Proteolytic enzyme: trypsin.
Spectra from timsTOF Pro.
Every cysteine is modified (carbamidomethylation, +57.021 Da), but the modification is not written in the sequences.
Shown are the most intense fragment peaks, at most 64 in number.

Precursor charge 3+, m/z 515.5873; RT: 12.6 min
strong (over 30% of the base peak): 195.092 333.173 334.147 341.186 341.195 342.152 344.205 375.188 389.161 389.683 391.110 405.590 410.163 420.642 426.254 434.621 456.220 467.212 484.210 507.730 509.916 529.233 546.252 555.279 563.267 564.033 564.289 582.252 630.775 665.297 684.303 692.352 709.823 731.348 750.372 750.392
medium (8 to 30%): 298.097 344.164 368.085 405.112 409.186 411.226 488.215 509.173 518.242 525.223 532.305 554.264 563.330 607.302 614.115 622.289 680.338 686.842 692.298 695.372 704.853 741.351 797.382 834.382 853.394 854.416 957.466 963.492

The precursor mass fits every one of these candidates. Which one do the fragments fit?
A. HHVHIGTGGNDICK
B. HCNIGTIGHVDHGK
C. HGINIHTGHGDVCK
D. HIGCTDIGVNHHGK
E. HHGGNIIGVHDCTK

Option B, HCNIGTIGHVDHGK. In terms of matched b and y ions, the counts are 2 for A, 11 for B, 0 for C, 1 for D and 2 for E.

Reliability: 99%
Peaks accounted for: prec-NH3^3 509.916, y4 456.220, y6 692.352, b5 582.252, y3 341.195, y7^2 375.188, y7-H2O 731.348, b6^2 342.152, b7-H2O^2 389.683, y5 555.279, b2 298.097, y9 963.492, b8 853.394, b4 525.223, int. GHVD 409.186